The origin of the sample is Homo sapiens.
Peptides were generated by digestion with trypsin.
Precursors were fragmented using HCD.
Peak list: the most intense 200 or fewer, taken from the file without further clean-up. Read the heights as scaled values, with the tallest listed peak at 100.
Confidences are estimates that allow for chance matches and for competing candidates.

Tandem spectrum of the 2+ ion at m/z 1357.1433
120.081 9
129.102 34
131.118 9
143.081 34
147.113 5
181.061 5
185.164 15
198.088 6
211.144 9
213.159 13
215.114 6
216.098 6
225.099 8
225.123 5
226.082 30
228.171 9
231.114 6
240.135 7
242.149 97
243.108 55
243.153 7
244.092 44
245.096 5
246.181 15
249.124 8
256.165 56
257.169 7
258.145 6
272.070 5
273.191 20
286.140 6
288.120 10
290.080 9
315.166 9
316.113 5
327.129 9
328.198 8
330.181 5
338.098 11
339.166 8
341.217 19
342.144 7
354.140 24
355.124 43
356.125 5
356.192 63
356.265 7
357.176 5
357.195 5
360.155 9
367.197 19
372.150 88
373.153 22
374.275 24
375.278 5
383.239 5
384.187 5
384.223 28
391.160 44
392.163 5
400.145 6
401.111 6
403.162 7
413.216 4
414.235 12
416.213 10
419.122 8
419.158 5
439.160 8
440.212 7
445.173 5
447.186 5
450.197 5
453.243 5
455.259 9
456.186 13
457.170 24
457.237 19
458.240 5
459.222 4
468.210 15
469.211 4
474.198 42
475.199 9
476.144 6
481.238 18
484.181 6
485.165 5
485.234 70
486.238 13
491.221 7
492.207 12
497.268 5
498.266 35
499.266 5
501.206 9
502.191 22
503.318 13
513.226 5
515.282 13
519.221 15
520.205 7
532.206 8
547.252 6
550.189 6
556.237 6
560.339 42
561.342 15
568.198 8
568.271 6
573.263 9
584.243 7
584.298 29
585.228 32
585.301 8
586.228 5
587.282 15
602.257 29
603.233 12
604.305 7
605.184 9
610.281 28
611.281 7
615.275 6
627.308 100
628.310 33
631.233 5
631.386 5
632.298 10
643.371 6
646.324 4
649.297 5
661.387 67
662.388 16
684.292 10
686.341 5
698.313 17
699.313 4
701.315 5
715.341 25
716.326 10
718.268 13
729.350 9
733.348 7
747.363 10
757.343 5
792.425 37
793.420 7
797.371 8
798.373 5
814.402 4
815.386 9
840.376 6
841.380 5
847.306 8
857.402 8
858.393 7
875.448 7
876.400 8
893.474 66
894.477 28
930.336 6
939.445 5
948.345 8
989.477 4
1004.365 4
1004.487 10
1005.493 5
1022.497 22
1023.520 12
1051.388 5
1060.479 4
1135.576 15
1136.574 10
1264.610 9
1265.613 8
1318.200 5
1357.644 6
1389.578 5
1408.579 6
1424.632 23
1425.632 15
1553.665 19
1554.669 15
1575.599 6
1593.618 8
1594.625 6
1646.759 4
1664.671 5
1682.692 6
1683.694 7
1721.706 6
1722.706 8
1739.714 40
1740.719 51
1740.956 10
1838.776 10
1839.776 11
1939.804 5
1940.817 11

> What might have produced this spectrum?
  (+43.01)-VIQNEFTVGEEC(+57.02)ELETMTGEKVK [99%]

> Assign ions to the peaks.
m/z 120.081: imm F
m/z 129.102: y1-H2O
m/z 143.081: b1
m/z 147.113: y1
m/z 228.171: a2
m/z 240.135: internal TVG-H2O
m/z 246.181: y2
m/z 256.165: b2
m/z 257.169: b2 isotope
m/z 258.145: internal TVG
m/z 286.140: internal VGE
m/z 288.120: internal TGE
m/z 315.166: internal GEK
m/z 316.113: internal GEE
m/z 354.140: internal QNE-H2O
m/z 356.192: internal IQN
m/z 356.265: y3-H2O
m/z 357.195: internal IQN isotope
m/z 367.197: b3-NH3
m/z 372.150: internal QNE
m/z 373.153: internal NEF-H2O
m/z 374.275: y3
m/z 375.278: y3 isotope
m/z 384.223: b3
m/z 391.160: internal NEF
m/z 392.163: internal NEF isotope
m/z 401.111: internal EEC(+57.02)-H2O
m/z 403.162: internal C(+57.02)EL
m/z 414.235: internal GEKV
m/z 416.213: internal TGEK
m/z 419.122: internal EEC(+57.02)
m/z 419.158: internal MTGE
m/z 476.144: internal GEEC(+57.02)
m/z 481.238: b4-NH3
m/z 485.234: internal IQNE
m/z 486.238: internal IQNE isotope
m/z 492.207: internal NEFT
m/z 498.266: b4
m/z 499.266: b4 isotope
m/z 503.318: y4
m/z 519.221: internal QNEF
m/z 532.206: internal EC(+57.02)EL
m/z 560.339: y5
m/z 561.342: y5 isotope
m/z 610.281: b5-NH3
m/z 611.281: b5-NH3 isotope
m/z 627.308: b5
m/z 628.310: b5 isotope
m/z 643.371: y6-H2O
m/z 661.387: y6
m/z 662.388: y6 isotope
m/z 757.343: b6-NH3
m/z 792.425: y7
m/z 858.393: b7-NH3
m/z 893.474: y8
m/z 894.477: y8 isotope

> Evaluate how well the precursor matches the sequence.
A theoretical m/z of 1357.1384 puts the error at +3.6 ppm.

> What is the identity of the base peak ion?
The identity of the m/z 627.308 peak is b5: the first 5 residues (VIQNE), charge 1+.

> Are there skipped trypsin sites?
Missed sites: 1, after K21.

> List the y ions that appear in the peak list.
y1, y2, y3, y4, y5, y6, y7 and y8.